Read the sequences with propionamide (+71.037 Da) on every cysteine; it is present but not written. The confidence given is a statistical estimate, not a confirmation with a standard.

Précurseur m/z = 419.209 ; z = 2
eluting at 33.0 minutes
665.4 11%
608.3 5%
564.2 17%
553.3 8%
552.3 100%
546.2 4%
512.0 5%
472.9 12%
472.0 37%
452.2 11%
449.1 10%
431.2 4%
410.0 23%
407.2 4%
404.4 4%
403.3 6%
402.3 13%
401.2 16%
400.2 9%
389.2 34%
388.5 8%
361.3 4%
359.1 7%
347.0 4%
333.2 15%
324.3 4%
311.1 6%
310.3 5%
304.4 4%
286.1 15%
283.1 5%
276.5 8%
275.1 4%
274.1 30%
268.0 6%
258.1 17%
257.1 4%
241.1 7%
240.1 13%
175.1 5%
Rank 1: DGLYDVR, probability 0.99
Molecular formula: C36H56N10O13
Matched intensity: 54%
Bond coverage: 5 of 6
Observed mass: 836.403 Da
Interpreted peaks:
| m/z | ion |
|---|---|
| 175.1 | y1 |
| 274.1 | y2 |
| 389.2 | y3 |
| 552.3 | y4 |
| 665.4 | y5 |
| 333.2 | y5^2 |
| 286.1 | b3 |
| 449.1 | b4 |
| 564.2 | b5 |
| 257.1 | y2-17 |
| 431.2 | b4-18 |
| 546.2 | b5-18 |
| 258.1 | a3 |
| 553.3 | y4 isotope |

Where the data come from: Sample conditions: run type: fraction series; organism: Methanosaeta and Candidatus Velamenicoccus archaeovorus (enrichment culture); material: cells; medium: methanogenic medium with limonene as carbon source; fraction: gel slice 02. Enzyme: trypsin. Recorded with CID fragmentation (instrument: LTQ Orbitrap Velos). Fragment m/z values are accurate only to about 0.5.